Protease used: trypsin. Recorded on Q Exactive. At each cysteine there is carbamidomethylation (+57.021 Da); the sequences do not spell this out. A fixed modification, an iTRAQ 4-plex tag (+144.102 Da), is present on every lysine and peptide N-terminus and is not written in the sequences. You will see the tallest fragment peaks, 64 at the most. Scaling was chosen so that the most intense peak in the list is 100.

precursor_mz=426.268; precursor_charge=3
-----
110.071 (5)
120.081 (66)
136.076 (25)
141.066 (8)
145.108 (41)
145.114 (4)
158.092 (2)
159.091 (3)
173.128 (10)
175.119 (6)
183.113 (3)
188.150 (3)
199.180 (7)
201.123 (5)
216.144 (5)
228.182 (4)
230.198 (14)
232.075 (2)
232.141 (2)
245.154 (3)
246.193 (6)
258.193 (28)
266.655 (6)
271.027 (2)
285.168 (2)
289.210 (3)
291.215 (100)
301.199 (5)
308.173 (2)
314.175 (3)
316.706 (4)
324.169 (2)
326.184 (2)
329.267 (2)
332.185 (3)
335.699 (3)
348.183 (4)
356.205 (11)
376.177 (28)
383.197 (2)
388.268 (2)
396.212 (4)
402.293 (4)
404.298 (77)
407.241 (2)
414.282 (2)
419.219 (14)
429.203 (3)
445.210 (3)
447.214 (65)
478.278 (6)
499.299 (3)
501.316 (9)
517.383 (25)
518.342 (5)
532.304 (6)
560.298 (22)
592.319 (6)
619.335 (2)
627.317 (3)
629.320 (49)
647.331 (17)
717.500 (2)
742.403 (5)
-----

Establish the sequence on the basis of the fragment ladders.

Since the precursor at m/z 426.268 has charge 3+, its neutral mass is 1275.782 Da.

y ladder (C-terminus first), start = water + proton (19.018):
y1 291.215: +272.197 = K(+144.10)
y2 404.298: +113.083 = L/I
y3 517.383: +113.085 = L/I
y5 717.500: +200.117 = possibly L/I + S, or T + V
The whole peptide (MH+) lies 559.29 above the last y ion, matching residues not identified by this step

b ladder as read from the N-terminus, with a proton (1.007) as the base:
b1 216.144: +215.137 = A with the terminal +144.10
b2 376.177: +160.033 = C(+57.02)
b3 447.214: +71.037 = A
b4 560.298: +113.084 = L/I
b5 647.331: +87.033 = S

From b 647.331, y 517.383 and the neutral mass: 113.08 = L/I

The spectrum is assigned to ACAISILLK, calculated mass 1275.783 Da. The ladders do not distinguish L from I.

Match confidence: 99%
Fragment ions: 145.11 = tag ion, 173.13 = int(IS-CO), 183.11 = int(IS-H2O), 188.15 = a1, 201.12 = int(IS), 216.14 = b1, 232.08 = int(CA), 291.22 = y1, 348.18 = a2, 376.18 = b2, 404.30 = y2, 419.22 = a3, 429.20 = b3-H2O, 447.21 = b3, 517.38 = y3, 532.30 = a4, 560.30 = b4, 619.34 = a5, 629.32 = b5-H2O, 647.33 = b5, 717.50 = y5, 742.40 = b6-H2O